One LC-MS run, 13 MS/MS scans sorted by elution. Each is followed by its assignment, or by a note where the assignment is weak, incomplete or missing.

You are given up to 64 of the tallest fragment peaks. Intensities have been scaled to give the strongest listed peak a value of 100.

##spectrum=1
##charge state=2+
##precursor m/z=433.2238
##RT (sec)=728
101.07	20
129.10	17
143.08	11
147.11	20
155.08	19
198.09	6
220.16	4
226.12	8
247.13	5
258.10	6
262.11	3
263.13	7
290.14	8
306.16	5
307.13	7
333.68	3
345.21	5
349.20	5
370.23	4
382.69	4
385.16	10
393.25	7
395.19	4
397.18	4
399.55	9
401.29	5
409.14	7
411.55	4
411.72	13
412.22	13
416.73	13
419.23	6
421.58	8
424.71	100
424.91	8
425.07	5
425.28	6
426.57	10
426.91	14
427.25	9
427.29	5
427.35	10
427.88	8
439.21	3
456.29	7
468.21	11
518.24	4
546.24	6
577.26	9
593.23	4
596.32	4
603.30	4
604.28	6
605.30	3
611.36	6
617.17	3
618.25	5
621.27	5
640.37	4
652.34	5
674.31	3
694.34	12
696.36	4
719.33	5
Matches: none found
Measured neutral mass: 864.433 Da

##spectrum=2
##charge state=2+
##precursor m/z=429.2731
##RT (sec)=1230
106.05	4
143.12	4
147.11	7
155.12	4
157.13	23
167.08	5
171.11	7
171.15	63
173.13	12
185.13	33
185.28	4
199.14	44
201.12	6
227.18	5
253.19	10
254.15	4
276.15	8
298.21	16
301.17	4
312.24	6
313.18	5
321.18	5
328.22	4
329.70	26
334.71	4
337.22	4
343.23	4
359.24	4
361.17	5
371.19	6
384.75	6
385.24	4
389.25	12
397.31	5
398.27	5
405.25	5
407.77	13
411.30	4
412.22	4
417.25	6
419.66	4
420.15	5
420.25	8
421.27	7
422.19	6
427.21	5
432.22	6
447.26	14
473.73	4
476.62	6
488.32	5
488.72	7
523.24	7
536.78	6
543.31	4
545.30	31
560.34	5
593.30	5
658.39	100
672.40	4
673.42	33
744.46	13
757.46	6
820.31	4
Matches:
#1 LALIK[+43.0058]EK	65%
#2 IALIK[+43.0058]EK	25%
I/L variants: identical fragment masses.
Measured neutral mass: 856.532 Da
Fragment matches under the best match: y1 147.11 | a2 157.13 | b2 185.13 | y2 276.15 | b3 298.21 | y5++ 337.22 | b4 411.30 | y3 447.26 | y4-NH3 543.31 | y4 560.34 | y5 673.42 | y6 744.46

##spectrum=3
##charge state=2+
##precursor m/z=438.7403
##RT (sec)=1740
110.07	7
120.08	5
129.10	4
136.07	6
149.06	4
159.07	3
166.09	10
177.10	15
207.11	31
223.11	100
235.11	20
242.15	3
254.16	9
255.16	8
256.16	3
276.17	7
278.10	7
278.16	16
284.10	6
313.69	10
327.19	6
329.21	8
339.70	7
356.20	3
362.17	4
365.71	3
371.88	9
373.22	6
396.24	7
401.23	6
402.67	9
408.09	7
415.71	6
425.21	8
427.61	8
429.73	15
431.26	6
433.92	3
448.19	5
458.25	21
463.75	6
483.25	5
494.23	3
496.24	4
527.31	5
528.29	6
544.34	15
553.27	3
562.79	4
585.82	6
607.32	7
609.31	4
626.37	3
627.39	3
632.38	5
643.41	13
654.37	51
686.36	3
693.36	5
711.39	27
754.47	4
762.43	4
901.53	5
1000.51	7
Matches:
#1 RPFGPVGF	98%
Matched intensity: 42%
Measured neutral mass: 875.466 Da
Fragment matches: Imm-F 120.08 | y1 166.09 | y2 223.11 | b2 254.16 | b5++ 278.16 | b7++ 356.20 | b3 401.23 | precursor-H2O++ 429.73 | b4 458.25 | b6 654.37 | b7 711.39

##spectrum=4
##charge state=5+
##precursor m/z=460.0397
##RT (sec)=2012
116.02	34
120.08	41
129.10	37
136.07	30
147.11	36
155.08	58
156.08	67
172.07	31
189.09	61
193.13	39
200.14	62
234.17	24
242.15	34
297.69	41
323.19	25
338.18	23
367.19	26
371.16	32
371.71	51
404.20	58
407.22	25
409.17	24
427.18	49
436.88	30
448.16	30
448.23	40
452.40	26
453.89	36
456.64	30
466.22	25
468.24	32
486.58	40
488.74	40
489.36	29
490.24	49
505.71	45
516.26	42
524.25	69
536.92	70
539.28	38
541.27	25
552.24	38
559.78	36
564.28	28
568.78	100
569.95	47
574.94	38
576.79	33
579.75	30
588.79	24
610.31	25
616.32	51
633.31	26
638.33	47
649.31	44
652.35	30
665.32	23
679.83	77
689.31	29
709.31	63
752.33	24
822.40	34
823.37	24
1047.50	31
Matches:
#1 VEHLDDLPGALSELSDLHAHK	75%
Measured neutral mass: 2295.162 Da
Fragment matches: y1-H2O 129.10 | y1 147.11 | int. GAL 242.15 | a3 338.18 | y7++ 404.20 | b9++ 488.74 | y9-H2O++ 516.26 | b10++ 524.25 | y10-H2O++ 559.78 | y10++ 568.78 | y11-H2O++ 616.32 | b13-H2O++ 679.83 | b6 709.31 | b7 822.40 | b10 1047.50

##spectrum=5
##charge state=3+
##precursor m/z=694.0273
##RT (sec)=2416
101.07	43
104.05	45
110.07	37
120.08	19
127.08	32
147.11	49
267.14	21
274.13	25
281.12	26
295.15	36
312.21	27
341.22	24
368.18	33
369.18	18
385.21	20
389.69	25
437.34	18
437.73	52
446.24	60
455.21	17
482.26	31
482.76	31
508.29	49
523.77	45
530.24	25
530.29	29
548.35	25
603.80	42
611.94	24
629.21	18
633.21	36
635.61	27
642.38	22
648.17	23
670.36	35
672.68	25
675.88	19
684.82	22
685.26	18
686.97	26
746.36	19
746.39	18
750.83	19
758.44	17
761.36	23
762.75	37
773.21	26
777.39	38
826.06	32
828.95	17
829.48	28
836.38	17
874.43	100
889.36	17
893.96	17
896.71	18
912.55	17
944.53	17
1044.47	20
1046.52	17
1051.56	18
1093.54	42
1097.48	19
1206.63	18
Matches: unknown
Measured neutral mass: 2079.060 Da

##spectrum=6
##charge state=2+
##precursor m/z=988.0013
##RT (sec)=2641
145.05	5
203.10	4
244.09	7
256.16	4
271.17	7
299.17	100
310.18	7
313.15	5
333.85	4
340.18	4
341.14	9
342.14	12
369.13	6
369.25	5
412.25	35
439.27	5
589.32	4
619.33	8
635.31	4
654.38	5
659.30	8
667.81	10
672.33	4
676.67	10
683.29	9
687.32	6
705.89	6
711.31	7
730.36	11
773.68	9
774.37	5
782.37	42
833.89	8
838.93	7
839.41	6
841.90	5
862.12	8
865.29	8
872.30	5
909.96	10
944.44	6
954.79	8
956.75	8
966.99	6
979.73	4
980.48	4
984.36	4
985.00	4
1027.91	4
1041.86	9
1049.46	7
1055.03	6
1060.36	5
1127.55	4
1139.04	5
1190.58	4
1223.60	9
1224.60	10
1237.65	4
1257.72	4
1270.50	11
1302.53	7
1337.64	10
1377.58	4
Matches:
#1 [+43.0058]-LAALPENPPAIDWAYYK	40%
Measured neutral mass: 1973.988 Da
Fragment matches: int. EN 244.09 | int. AAL 256.16 | a3 271.17 | b3 299.17 | y2 310.18 | b4 412.25 | y5 730.36 | y13++ 782.37 | y14++ 838.93 | y16++ 909.96 | y10 1223.60 | y10 iso1 1224.60 | y11 1337.64

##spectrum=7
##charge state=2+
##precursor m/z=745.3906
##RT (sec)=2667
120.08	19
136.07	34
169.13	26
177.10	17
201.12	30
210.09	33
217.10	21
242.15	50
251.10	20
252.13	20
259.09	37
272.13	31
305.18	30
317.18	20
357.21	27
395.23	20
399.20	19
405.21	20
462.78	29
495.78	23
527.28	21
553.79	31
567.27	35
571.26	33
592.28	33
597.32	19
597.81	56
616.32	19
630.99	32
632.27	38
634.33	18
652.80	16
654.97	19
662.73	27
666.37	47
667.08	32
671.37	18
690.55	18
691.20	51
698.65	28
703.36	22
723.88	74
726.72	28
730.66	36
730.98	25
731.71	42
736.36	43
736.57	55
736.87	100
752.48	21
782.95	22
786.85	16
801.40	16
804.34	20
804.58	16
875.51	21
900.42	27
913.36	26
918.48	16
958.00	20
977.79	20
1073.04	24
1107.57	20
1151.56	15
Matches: no confident match
Measured neutral mass: 1488.767 Da

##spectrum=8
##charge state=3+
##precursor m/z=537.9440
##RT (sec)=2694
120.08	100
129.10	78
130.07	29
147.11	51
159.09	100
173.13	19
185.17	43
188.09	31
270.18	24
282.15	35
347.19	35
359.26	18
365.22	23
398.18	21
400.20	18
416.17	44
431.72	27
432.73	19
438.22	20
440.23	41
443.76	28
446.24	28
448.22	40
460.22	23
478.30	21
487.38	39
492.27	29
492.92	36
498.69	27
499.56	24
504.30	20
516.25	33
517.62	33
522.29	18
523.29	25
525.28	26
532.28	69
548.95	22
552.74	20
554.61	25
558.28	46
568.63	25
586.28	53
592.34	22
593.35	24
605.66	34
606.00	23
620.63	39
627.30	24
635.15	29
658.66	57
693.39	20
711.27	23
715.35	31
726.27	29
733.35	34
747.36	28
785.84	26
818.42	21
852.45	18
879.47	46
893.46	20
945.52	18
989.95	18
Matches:
#1 [+43.0058]-DKEVAFWTNLFAK	70%
#2 DK[+43.0058]EVAFWTNLFAK	15%
Localization is not certain.
Measured neutral mass: 1610.810 Da
Fragment matches under the best match: Imm-F 120.08 | y1-H2O 129.10 | y1 147.11 | Imm-W 159.09 | y6++ 347.19 | y3 365.22 | b3 416.17 | y7-NH3++ 431.72 | y7++ 440.23 | int. NLFA 446.24 | b7++ 460.22 | y4 478.30 | precursor-NH3+++ 532.28 | a5 558.28 | b5 586.28 | y5 592.34 | y6 693.39 | b6-H2O 715.35 | b6 733.35 | y7 879.47

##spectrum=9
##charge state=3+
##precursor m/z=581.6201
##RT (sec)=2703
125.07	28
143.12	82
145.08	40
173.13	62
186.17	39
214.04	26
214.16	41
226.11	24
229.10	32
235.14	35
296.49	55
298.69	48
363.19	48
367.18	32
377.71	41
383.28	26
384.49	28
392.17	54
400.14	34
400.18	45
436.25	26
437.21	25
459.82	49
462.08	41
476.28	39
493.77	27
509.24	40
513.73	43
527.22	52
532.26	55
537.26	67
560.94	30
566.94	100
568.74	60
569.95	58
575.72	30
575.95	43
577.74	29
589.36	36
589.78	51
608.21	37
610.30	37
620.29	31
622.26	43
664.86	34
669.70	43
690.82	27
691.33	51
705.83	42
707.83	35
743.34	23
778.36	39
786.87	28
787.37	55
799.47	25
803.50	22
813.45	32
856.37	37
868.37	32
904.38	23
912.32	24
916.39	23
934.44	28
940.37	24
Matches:
#1 GLGTDEESILTLLTSR and a calcium ion in place of two protons (+37.947 Da), position not fixed by the fragments	40%
Measured neutral mass: 1741.838 Da
Fragment matches: a2 143.12 | y3 363.19 | y4 476.28 | y5 589.36 | y12++ 707.83 | y14++ 786.87 | y7 803.50

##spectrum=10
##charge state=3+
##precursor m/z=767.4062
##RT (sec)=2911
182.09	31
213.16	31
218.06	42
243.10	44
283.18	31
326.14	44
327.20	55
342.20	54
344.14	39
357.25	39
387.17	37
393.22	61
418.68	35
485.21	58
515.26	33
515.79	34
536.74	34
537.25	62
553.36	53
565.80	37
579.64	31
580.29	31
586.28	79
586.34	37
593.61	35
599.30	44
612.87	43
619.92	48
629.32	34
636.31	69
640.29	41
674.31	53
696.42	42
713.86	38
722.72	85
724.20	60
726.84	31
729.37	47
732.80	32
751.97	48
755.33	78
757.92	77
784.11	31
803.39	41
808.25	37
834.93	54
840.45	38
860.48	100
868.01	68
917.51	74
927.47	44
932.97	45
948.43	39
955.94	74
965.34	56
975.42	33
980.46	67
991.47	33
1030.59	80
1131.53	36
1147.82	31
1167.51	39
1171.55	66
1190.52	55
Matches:
#1 [+43.0058]-ASIAGHMFDVVVIGGGISGLSAAK	25%
Measured neutral mass: 2299.197 Da
Fragment matches: y9-H2O++ 393.22 | y12++ 515.79 | b10++ 536.74 | b6 580.29 | b11++ 586.28 | y10 860.48 | y11 917.51 | y12 1030.59 | b11 1171.55

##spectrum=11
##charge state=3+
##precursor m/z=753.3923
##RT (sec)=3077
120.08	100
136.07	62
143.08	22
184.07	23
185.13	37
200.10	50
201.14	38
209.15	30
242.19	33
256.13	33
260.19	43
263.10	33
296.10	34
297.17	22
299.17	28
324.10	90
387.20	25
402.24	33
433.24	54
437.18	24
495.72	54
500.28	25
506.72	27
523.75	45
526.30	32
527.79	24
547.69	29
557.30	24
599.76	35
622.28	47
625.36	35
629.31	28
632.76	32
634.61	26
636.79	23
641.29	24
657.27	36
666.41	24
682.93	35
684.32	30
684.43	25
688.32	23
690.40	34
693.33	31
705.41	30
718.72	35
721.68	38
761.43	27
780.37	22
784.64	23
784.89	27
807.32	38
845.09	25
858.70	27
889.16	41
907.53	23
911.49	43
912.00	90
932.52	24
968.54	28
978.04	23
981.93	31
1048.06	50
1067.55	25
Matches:
#1 YC[+57.0215]IGLNETQLGIIAPFWLK + a sodium ion in place of a proton (+21.982 Da) (site open)	40%
Measured neutral mass: 2257.155 Da
Fragment matches: Imm-F 120.08 | Imm-Y 136.07 | y2-H2O 242.19 | a2 296.10 | int. QLG 299.17 | b2 324.10 | b3 437.18 | y5 690.40 | y6 761.43 | y16++ 911.49 | y16++ iso1 912.00 | y18++ 1048.06

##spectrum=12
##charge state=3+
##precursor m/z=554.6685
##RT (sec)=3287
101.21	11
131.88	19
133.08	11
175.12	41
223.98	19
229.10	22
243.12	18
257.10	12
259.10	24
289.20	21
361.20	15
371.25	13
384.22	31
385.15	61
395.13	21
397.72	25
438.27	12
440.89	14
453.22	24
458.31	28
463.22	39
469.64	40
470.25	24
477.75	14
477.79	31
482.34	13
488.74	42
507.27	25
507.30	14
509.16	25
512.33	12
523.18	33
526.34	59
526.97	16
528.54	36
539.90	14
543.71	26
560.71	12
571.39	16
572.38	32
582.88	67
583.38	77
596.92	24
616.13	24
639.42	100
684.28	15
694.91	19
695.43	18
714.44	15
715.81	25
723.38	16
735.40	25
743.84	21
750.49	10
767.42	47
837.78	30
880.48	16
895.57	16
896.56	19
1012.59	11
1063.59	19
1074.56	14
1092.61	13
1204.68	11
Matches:
#1 C[+57.0215]LQ[-17.0265]LLRPGGILAVLR	60%
Measured neutral mass: 1660.984 Da
Fragment matches: y1 175.12 | y7++ 371.25 | b6++ 384.22 | b3 385.15 | y4 458.31 | y10++ 526.34 | y5 571.39 | y11++ 582.88 | y11++ iso1 583.38 | y12++ 639.42 | b6 767.42 | y9 895.57 | b10-NH3 1074.56 | b11 1204.68

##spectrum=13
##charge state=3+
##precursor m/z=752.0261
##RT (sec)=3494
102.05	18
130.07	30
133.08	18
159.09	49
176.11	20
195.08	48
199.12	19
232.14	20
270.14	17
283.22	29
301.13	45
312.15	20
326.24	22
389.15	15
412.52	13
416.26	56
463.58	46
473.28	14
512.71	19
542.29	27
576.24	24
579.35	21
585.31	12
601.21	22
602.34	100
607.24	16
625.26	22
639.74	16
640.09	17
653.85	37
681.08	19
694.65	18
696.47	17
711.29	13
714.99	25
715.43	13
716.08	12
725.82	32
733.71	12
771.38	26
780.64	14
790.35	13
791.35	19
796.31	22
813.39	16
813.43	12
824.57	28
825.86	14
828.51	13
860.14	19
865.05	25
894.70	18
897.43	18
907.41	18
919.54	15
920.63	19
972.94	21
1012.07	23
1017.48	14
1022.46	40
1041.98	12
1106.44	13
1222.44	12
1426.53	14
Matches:
#1 LPVMTM[+15.9949]IPDVDC[+57.0215]LLWAIGR plus a calcium ion in place of two protons (+37.947 Da), site not determined	70%
#2 LPVM[+15.9949]TMIPDVDC[+57.0215]LLWAIGR, carrying a calcium ion in place of two protons (+37.947 Da) at an undetermined site	15%
Localization is not certain.
Measured neutral mass: 2253.056 Da
Fragment matches under the best match: Imm-W 159.09 | y2 232.14 | int. DC[+57.0215]L 389.15 | y4 416.26 | b5 542.29 | y5-NH3 585.31 | y5 602.34 | y6 715.43 | y7 828.51 | y15++ 907.41 | y16++ 972.94 | y17++ 1022.46

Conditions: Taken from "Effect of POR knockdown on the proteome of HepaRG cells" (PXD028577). Source species: Homo sapiens. Sample conditions: strain: HepaRG; material: differentiated HepaRG cells. Cleavage enzyme: trypsin. MS used: 6550 iFunnel Q-TOF LC/MS.